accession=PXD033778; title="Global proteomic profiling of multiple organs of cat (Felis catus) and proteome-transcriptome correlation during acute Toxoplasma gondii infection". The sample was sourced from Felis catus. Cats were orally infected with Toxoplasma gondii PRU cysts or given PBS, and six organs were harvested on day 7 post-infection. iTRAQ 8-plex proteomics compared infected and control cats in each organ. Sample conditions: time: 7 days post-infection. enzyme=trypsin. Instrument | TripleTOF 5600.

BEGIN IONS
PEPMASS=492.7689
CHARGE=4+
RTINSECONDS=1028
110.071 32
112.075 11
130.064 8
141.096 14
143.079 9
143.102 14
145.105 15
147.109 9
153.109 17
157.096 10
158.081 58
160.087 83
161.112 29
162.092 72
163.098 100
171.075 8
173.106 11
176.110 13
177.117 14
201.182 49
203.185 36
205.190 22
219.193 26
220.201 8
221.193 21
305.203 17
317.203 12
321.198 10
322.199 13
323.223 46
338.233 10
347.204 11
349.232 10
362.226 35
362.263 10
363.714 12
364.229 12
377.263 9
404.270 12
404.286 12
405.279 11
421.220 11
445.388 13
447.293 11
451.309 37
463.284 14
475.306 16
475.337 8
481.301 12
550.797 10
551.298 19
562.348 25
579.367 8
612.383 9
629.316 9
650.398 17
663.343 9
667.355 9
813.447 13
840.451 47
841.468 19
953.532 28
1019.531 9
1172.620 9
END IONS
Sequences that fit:
  [+304.2054]-VAHNNLM[+15.9949]AM[+15.9949]AQK[+304.2054], probability 99%
PTMs: an iTRAQ 8-plex tag on the N-terminus, oxidation on M7, oxidation on M9 and an iTRAQ 8-plex tag on K12; Molecular formula: C69[13C]14H142N24[15N]2O24S2; Mass error: -3.9 ppm; Backbone bonds with an ion: 10 of 11; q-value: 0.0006; Protein match: C4a anaphylatoxin (A0ABI7YU38)
Fragment assignments: 840.451 b5, 451.309 y1, 110.071 Imm-H, 953.532 b6, 562.348 y2-NH3, 650.398 y3, 475.306 b2, 317.203 y3-NH3^2+, 363.714 b4^2+, 404.286 b1, 550.797 b7^2+, 612.383 b3, 579.367 y2